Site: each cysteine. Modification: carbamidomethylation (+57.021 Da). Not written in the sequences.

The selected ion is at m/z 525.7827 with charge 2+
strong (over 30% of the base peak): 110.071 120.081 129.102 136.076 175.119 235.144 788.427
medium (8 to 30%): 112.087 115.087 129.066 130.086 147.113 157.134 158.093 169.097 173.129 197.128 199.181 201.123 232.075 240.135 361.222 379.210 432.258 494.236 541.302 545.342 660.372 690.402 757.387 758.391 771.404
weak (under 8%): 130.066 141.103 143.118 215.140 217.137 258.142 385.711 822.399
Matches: {"YVQDLASVR": "99%"}
Formula: C46H75N13O15
Monoisotopic mass: 1049.5506 Da
Matched intensity: 43%
Bonds covered: 6 of 8
Source protein: Nuclear mitotic apparatus protein 1 (NUMA1, G1U6N8)
Precursor neutral mass: 1049.551 Da
Ions assigned: 175.119 [y1], 361.222 [y3], 432.258 [y4], 545.342 [y5], 660.372 [y6], 788.427 [y7], 158.093 [y1-NH3], 771.404 [y7-NH3], 385.711 [y7-H2O++], 235.144 [a2], 112.087 [R-NH3 immonium], 136.076 [Y immonium]

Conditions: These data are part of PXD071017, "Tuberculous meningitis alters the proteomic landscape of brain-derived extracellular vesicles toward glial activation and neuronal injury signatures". The biological material was derived from Oryctolagus cuniculus. Protein digestion was performed with trypsin. MS/MS acquired on Orbitrap Exploris 240.